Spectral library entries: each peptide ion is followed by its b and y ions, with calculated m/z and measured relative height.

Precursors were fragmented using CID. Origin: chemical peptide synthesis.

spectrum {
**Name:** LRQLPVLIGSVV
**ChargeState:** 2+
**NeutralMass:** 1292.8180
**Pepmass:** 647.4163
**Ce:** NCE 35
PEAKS
217.155 (7)[y2] 361.208 (17)[y4] 467.316 (21)[b8++] 474.292 (21)[y5] 495.827 (17)[b9++] 511.335 (28)[b4]
539.343 (38)[b10++] 587.376 (21)[y6] 588.877 (62)[b11++] 590.874 (3)[y11++] 707.456 (28)[b6] 783.497 (24)[y8]
820.540 (34)[b7] 933.624 (100)[b8] 990.646 (7)[b9] 1077.678 (17)[b10]
}

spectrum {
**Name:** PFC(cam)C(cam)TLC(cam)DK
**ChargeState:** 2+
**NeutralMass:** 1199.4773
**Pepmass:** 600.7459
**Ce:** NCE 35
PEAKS
245.128 (18)[b2] 262.140 (7)[y2] 405.159 (18)[b3] 422.170 (20)[y3] 478.685 (13)[y7++] 535.254 (11)[y4]
552.220 (19)[y8++] 565.190 (9)[b4] 636.302 (12)[y5] 666.237 (3)[b5] 779.321 (10)[b6] 796.333 (38)[y6]
939.352 (11)[b7] 956.363 (100)[y7] 1054.379 (15)[b8] 1103.432 (21)[y8]
}

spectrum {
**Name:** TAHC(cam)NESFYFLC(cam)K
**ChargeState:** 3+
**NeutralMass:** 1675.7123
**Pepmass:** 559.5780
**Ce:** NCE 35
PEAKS
173.092 (1)[b2] 235.594 (4)[b4++] 284.152 (7)[y4++] 292.616 (7)[b5++] 307.143 (11)[y2] 310.151 (1)[b3]
357.137 (18)[b6++] 365.683 (35)[y5++] 400.653 (31)[b7++] 420.228 (39)[y3] 439.217 (27)[y6++] 470.182 (7)[b4]
474.187 (77)[b8++] 482.733 (31)[y7++] 547.255 (93)[y8++] 567.296 (70)[y4] 584.225 (13)[b5] 604.276 (8)[y9++]
629.253 (23)[b10++] 684.292 (13)[y10++] 685.795 (13)[b11++] 713.267 (17)[b6] 730.359 (100)[y5] 752.821 (10)[y11++]
765.811 (27)[b12++] 788.340 (7)[y12++] 800.299 (21)[b7] 877.428 (37)[y6] 947.368 (24)[b8] 964.460 (10)[y7]
1110.431 (3)[b9]
}

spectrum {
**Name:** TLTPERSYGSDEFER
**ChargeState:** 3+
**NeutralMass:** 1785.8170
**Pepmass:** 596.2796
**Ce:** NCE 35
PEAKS
215.139 (12)[b2] 316.187 (11)[b3] 391.669 (2)[y6++] 420.180 (2)[y7++] 451.230 (6)[y3] 474.743 (2)[b8++]
503.254 (1)[b9++] 546.770 (1)[b10++] 580.273 (6)[y4] 623.278 (2)[y10++] 687.800 (6)[y11++] 695.299 (4)[y5]
736.326 (77)[y12++] 782.332 (3)[y6] 786.850 (100)[y13++] 839.353 (10)[y7] 843.392 (1)[y14++]
}